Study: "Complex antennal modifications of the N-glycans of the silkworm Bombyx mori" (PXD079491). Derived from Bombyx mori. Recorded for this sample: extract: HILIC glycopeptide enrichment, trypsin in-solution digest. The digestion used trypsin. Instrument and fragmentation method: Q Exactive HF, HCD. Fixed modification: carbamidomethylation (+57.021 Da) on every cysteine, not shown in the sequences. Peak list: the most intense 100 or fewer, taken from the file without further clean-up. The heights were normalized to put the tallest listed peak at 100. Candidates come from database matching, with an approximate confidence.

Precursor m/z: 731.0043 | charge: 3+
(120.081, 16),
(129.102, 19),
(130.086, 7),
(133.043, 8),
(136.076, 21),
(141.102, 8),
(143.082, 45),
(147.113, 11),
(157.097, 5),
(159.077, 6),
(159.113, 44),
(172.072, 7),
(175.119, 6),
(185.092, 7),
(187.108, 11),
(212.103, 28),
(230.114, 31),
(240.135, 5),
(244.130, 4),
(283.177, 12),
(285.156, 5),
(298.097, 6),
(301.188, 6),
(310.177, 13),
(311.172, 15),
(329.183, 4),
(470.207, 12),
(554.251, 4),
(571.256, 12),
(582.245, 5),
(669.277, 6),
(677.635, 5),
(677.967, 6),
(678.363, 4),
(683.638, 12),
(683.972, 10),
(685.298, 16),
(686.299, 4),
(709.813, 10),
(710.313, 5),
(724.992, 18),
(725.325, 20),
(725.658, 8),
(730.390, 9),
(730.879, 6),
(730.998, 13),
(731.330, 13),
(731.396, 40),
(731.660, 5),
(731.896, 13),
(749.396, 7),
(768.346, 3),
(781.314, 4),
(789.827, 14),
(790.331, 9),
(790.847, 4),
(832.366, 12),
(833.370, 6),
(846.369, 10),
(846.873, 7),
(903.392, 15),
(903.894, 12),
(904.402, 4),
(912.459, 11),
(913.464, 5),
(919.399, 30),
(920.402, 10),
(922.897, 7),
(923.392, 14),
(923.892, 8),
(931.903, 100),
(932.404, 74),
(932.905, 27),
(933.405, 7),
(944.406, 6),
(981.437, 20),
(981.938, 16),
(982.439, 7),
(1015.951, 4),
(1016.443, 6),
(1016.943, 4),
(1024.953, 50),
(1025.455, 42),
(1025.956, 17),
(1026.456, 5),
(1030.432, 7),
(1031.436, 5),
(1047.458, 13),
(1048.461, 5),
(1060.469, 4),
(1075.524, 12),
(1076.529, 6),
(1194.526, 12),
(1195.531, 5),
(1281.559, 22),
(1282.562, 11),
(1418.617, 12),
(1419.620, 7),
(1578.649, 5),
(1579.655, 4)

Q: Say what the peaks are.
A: y1 at 147.113; y2 at 310.177; y3 at 470.207; y4 at 571.256; y5 at 685.298; y6 at 832.366; y7 at 919.399; y8 at 1047.458; y9 at 1194.526; y10 at 1281.559; y11 at 1418.617; y11²⁺ at 709.813; y12 at 1578.649; y12²⁺ at 789.827; y13²⁺ at 846.369; y14²⁺ at 903.392; y15²⁺ at 931.903; y16²⁺ at 981.437; y17²⁺ at 1024.953; y17³⁺ at 683.638; y18²⁺ at 1060.469; b2 at 143.082; b3 at 230.114; b4 at 329.183; y1-H2O at 129.102; y1-NH3 at 130.086; y8-NH3 at 1030.432; y12-NH3²⁺ at 781.314; y15-H2O²⁺ at 922.897; y15-NH3²⁺ at 923.392; y17-H2O²⁺ at 1015.951; y17-NH3²⁺ at 1016.443; b3-H2O at 212.103; b4-H2O at 311.172; a4 at 301.188; prec-H2O³⁺ at 724.992; prec³⁺ at 730.998; internal VG at 157.097; internal AS at 159.077; internal SV-CO at 159.113; internal GN at 172.072; internal SV at 187.108; internal SVG at 244.130; internal GNL at 285.156; internal CH at 298.097; F immonium at 120.081; C(cam) immonium at 133.043; Y immonium at 136.076; y17³⁺+i at 683.972; y5+i at 686.299; y11²⁺+i at 710.313; prec-H2O³⁺+i at 725.325; prec-H2O³⁺+2i at 725.658; prec³⁺+i at 731.330; prec³⁺+2i at 731.660; y12²⁺+i at 790.331; y6+i at 833.370; y13²⁺+i at 846.873; y14²⁺+i at 903.894; y14²⁺+2i at 904.402; y7+i at 920.402; y15-NH3²⁺+i at 923.892; y15²⁺+i at 932.404; y15²⁺+2i at 932.905; y15²⁺+3i at 933.405; y16²⁺+i at 981.938; y16²⁺+2i at 982.439; y17-NH3²⁺+i at 1016.943; y17²⁺+i at 1025.455; y17²⁺+2i at 1025.956; y17²⁺+3i at 1026.456; y8-NH3+i at 1031.436; y8+i at 1048.461; y9+i at 1195.531; y10+i at 1282.562; y11+i at 1419.620; y12+i at 1579.655

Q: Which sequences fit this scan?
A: AASVGNLCHSFQSFNTCYK
Confidence in the match: firm, 99%